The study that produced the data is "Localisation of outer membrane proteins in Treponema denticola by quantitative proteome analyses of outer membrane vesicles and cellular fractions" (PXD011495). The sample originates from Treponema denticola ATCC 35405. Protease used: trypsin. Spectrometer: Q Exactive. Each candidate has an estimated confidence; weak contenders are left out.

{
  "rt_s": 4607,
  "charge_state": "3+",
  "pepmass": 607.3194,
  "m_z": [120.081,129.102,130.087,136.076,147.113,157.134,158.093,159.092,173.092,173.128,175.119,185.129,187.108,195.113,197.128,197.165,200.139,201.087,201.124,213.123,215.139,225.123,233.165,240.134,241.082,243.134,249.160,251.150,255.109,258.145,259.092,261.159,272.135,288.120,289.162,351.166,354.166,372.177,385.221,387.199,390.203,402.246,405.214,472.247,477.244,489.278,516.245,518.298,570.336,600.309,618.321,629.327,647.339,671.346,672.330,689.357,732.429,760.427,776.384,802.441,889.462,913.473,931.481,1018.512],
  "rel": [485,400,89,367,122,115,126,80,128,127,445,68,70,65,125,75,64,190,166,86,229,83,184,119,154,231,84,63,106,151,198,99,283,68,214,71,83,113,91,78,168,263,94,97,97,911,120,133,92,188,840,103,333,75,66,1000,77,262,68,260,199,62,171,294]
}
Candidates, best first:
* KEFIEIEELAESLNR (0.99)
PTMs: none; Molecular formula: C80H130N20O28; Monoisotopic mass: 1818.9363 Da; Mass error: +0.0 ppm; Source protein: ParB-like nuclease domain protein (TDE_2187, Q73KN0); Location: 16-30; Species: Treponema denticola; Order not fixed by the main ion series: K1-E2
Identified fragments: 120.081 [immonium F], 157.134 [int LA-CO], 158.093 [y1-NH3], 173.092 [int AE-CO], 173.128 [int SL-CO], 175.119 [y1], 185.129 [int LA], 201.087 [int AE], 201.124 [int SL], 215.139 [int IE-CO], 225.123 [int IE-H2O], 233.165 [int FI-CO], 240.134 [b2-H2O], 241.082 [int EE-H2O], 243.134 [int IE], 258.145 [b2], 259.092 [int EE], 261.159 [int FI], 272.135 [y2-NH3], 288.120 [int AES], 289.162 [y2], 354.166 [int EIE-H2O], 372.177 [int EIE], 385.221 [y3-NH3], 387.199 [b3-H2O], 390.203 [int EFI], 402.246 [y3], 405.214 [b3], 472.247 [y4-NH3], 489.278 [y4], 518.298 [b4], 600.309 [y5-H2O], 618.321 [y5], 629.327 [b5-H2O], 647.339 [b5], 671.346 [y6-H2O], 672.330 [y6-NH3], 689.357 [y6], 732.429 [a6], 760.427 [b6], 802.441 [y7], 889.462 [b7], 913.473 [y8-H2O], 931.481 [y8], 1018.512 [b8]